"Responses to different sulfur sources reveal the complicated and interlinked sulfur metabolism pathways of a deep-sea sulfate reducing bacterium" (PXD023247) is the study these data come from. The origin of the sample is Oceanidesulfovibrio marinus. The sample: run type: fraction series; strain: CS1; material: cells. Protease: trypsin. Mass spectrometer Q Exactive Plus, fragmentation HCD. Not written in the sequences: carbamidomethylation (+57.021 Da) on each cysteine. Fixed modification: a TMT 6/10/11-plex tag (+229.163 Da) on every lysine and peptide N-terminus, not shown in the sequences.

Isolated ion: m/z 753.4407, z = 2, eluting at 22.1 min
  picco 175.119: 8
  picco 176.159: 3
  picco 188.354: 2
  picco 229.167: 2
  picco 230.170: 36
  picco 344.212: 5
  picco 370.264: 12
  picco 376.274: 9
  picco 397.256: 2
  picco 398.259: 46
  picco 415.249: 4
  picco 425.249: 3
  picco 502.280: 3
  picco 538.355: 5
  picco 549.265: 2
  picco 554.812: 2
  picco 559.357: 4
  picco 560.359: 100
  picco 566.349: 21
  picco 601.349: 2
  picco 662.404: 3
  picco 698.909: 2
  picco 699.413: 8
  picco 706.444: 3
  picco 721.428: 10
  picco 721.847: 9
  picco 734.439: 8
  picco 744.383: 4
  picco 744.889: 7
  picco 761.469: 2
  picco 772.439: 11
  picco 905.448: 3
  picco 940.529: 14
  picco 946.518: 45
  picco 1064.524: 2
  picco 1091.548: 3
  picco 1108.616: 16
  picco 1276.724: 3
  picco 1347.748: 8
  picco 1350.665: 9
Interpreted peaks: 376.274: y1 +K, 560.359: y3 +PS, 772.439: y5 +PD, 940.529: y7 +PA, 1108.616: y9 +PA, 554.812: y9++, 398.259: b2 +PA, 566.349: b4 +PA, 734.439: b6 +PA, 946.518: b8 +PD, 370.264: a2, 538.355: a4, 706.444: a6, 549.265: int PAPAPD, 230.170: cleaved tag
Best candidate: PAPAPAPDPSK
Est. probability: 0.98
Calculated monoisotopic mass: 1504.8655 Da
Matched intensity: 75%
Cleavages seen: 5 of 10
Taxon: Oceanidesulfovibrio marinus